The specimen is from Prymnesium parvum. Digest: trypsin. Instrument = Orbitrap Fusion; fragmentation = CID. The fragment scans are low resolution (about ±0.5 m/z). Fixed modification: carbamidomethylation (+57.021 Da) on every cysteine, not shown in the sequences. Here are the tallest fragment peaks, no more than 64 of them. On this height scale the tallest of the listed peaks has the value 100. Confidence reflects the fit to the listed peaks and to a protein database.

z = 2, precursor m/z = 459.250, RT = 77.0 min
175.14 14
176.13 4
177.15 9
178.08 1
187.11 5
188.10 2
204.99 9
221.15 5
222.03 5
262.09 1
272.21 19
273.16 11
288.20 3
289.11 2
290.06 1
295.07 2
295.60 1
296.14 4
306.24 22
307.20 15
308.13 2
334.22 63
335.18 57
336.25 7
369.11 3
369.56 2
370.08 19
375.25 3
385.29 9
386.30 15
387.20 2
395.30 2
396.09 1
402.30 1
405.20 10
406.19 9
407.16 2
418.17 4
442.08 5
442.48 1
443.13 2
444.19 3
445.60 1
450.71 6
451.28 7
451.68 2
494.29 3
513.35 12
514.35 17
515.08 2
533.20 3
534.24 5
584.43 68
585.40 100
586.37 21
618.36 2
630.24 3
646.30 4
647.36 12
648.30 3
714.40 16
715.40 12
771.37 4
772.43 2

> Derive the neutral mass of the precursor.
916.485 Da, calculated as (m/z − 1.00728) × 2.

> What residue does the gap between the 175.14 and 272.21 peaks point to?
Gap of 97.07 observed, consistent with residue mass 97.05 for proline (P).

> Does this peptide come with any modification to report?
No.

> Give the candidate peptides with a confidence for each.
* FWAQIPR [0.98]

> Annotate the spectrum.
y1 (175.14), y2 (272.21), a2 (306.24), b2 (334.22), y3 (385.29), b3 (405.20), y4 (513.35), b4 (533.20), y5 (584.43), b5 (646.30)

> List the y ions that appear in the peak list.
y1, y2, y3, y4 and y5.

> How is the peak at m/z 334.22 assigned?
That peak, m/z 334.22, is b2: the first 2 residues (FW), charge 1+.

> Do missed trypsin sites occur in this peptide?
None.